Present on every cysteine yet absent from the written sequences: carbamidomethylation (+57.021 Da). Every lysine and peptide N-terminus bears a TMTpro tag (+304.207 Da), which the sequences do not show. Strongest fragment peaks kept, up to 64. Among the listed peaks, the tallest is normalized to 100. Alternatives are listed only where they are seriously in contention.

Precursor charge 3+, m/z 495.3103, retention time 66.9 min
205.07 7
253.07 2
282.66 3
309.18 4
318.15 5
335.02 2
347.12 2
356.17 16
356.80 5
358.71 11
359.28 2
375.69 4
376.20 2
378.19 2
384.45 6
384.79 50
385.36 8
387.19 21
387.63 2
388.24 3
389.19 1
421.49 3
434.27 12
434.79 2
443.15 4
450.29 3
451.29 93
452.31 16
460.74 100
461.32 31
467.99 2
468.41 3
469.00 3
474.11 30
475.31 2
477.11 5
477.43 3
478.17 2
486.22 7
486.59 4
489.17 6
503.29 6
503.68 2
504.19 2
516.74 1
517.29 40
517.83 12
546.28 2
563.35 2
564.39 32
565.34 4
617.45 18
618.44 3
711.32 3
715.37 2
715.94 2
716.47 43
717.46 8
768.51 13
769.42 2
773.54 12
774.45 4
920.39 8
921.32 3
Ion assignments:
451.29 y1
564.39 y2
356.17 y3²⁺
768.51 y4
384.79 y4²⁺
617.45 b3
716.47 b4
358.71 b4²⁺
773.54 b5
387.19 b5²⁺
460.74 b6²⁺
517.29 b7²⁺
434.27 y5²⁺ or y1-NH3
452.31 y1+i
565.34 y2+i
618.44 b3+i
717.46 b4+i
769.42 y4+i
774.45 b5+i
Peptide matches:
* AQLVGM(+15.99)LK: 99%
Mods: oxidation on M6 | Elemental formula: C54[13C]14H120N12[15N]4O17S | Precursor error: +0.1 ppm | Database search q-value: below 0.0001 | Species: Streptomyces formicae | Observed mass: 1482.909 Da

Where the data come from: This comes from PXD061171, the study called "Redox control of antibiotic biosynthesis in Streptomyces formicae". Organism(s): Streptomyces formicae. The sample: material: whole-cell biomass; medium: SFM agar; time: 5 days growth. Digestion of the proteins employed trypsin. Spectra were recorded on Orbitrap Eclipse using CID fragmentation. Fragments were measured at unit resolution, so match them within 0.5 m/z.